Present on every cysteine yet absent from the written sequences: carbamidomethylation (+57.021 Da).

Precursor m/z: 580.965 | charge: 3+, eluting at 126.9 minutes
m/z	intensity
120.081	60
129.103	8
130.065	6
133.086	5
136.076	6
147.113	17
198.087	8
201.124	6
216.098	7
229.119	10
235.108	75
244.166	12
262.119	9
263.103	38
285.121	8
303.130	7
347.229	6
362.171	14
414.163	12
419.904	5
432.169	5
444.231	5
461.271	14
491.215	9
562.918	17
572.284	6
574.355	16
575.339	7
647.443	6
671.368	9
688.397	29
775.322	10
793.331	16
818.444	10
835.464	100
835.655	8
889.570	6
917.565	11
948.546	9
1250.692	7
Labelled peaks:
- 147.113: y1
- 347.229: y3
- 461.271: y4
- 574.355: y5
- 688.397: y6
- 835.464: y7
- 948.546: y8
- 263.103: b2
- 362.171: b3
- 491.215: b4
- 793.331: b7
- 129.103: y1-H2O
- 671.368: y6-NH3
- 818.444: y7-NH3
- 775.322: b7-H2O
- 235.108: a2
- 198.087: int NT-H2O
- 201.124: int TV
- 216.098: int NT
- 229.119: int VE
- 262.119: int FN
- 285.121: int SNT-H2O
- 303.130: int SNT
- 432.169: int ESNT
- 120.081: imm F
Candidate: DFVESNTIFNLNTVK, 0.99
Molecular formula: C78H121N19O26
Backbone bonds with an ion: 10 of 14
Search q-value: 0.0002
Taxon: Saccharomyces cerevisiae
Precursor neutral mass: 1739.873 Da
Peptide ends: one end was not made by the enzyme

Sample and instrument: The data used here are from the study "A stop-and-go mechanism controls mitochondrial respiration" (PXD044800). Species sampled: Saccharomyces cerevisiae. Mitochondria solubilised in digitonin for blue-native PAGE slices, or in Laemmli buffer for SDS-PAGE sections; in-gel tryptic digestion; nano-LC C18 reversed phase; Orbitrap Exploris 480, positive mode, data-dependent HCD MS/MS, label-free. Sample details: material: mitochondria. Enzyme: trypsin. Instrument for these spectra: Orbitrap Exploris 480.